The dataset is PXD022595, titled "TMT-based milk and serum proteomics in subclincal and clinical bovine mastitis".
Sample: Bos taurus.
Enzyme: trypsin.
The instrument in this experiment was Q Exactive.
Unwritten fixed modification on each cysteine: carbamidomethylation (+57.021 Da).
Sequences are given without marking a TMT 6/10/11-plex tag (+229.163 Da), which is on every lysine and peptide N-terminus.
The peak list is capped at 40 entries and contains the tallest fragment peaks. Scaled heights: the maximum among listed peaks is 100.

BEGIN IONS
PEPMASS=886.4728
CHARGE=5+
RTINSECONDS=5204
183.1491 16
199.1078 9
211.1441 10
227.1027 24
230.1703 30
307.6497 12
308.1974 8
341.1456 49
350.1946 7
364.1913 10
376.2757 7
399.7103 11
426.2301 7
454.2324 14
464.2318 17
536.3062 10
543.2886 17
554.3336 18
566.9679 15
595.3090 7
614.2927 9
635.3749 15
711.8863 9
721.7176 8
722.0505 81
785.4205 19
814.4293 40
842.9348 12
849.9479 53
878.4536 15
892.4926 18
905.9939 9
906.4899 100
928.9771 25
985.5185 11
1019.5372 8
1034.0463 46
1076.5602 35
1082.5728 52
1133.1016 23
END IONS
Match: SHCIAEVEKDAIPENLPPLTADFAEDKDVCK
Conf.: 99%
Mods: only the fixed ones; Mass error: +2.5 ppm; Backbone bonds with an ion: 21 of 30; Source protein: Albumin (ALB, P02769); Position in protein: 310-340; Neutral mass: 4427.328 Da
Explained peaks: y1 at 376.28, y2 at 536.31, y3 at 635.37, y5++ at 554.33, y8++ at 711.89, y9++ at 785.42, y10++ at 842.93, y11++ at 878.45, y12++ at 928.98, y13++ at 985.52, y14++ at 1034.05, y15++ at 1082.57, y15+++ at 722.05, b3 at 614.29, b3++ at 307.65, b4++ at 364.19, b5++ at 399.71, b6++ at 464.23, b10++ at 814.43, b10+++ at 543.29, b11++ at 849.95, b11+++ at 566.97, b12++ at 906.49, b14++ at 1019.54, b15++ at 1076.56, b16++ at 1133.10, internal IP-CO at 183.15, internal PE-CO at 199.11, internal IP at 211.14, internal PE at 227.10, internal LPP at 308.20, internal PEN at 341.15, internal IPEN at 454.23, internal PPLTAD at 595.31, whole tag at 230.17